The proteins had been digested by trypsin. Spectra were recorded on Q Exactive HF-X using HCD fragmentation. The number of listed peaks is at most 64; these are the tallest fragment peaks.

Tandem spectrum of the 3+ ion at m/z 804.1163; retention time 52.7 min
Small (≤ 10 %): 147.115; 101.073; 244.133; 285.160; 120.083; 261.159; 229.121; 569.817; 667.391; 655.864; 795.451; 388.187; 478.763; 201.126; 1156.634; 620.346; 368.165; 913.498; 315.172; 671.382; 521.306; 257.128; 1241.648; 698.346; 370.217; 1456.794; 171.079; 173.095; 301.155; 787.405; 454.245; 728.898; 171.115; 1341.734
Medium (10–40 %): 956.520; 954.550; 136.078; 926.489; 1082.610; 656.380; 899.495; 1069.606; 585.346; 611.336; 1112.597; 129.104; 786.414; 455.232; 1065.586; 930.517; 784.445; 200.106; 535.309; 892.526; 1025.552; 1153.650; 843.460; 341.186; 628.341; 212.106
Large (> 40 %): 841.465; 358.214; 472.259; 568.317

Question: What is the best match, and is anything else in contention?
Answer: IDGDKVSALGLSTAQIGQAINPNK
P(correct): 99%

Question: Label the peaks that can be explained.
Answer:
mz,ion
147.115,y1 +K
261.159,y2 +N
358.214,y3 +P
472.259,y4 +N
585.346,y5 +I
656.380,y6 +A
784.445,y7 +Q
841.465,y8 +G
954.550,y9 +I
1082.610,y10 +Q
1153.650,y11 +A
1341.734,y13 +ST
229.121,b2 +ID
628.341,b6
786.414,b8 +SA
899.495,b9 +L
956.520,b10 +G
478.763,b10^2+
1069.606,b11 +L
535.309,b11^2+
1156.634,b12 +S
1456.794,b15 +TAQ
728.898,b15^2+
913.498,b19^2+
129.104,y1-H2O
244.133,y2-NH3
341.186,y3-NH3
454.245,y4-H2O
455.232,y4-NH3
568.317,y5-NH3
1065.586,y10-NH3
698.346,b7-NH3
569.817,b12-H2O^2+
620.346,b13-H2O^2+
655.864,b14-H2O^2+
201.126,a2
171.115,LG internal
173.095,TA internal
200.106,AQ internal
212.106,NP internal
257.128,GQA internal
301.155,GDK internal
370.217,AQIG internal
388.187,STAQ internal
101.073,imm Q